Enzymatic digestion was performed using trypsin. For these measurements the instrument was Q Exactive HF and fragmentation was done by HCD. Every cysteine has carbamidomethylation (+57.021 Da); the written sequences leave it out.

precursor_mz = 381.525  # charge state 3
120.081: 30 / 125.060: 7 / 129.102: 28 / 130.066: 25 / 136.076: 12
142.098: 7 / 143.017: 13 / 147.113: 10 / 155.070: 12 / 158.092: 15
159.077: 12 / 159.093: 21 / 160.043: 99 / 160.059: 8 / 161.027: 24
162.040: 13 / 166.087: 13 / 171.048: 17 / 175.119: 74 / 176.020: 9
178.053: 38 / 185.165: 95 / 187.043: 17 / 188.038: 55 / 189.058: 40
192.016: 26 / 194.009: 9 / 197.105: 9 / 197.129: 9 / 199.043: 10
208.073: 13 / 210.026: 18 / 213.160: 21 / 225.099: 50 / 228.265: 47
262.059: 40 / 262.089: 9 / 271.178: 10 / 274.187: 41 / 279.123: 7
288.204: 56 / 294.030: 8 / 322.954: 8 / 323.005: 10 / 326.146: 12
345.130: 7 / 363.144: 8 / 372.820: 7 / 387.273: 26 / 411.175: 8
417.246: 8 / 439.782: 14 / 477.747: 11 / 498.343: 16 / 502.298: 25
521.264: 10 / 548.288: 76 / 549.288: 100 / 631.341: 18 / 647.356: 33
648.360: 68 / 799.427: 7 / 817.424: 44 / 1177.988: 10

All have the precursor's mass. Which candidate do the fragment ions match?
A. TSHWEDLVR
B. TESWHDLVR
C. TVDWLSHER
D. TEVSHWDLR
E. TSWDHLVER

Final answer: A, TSHWEDLVR. In terms of matched b and y ions, the counts are 9 for A, 5 for B, 2 for C, 3 for D and 3 for E.

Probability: 0.99
Annotated peaks: 175.119 = y1; 274.187 = y2; 387.273 = y3; 502.298 = y4; 631.341 = y5; 817.424 = y6; 477.747 = y7++; 521.264 = y8++; 326.146 = b3; 158.092 = y1-NH3; 159.093 = Imm-W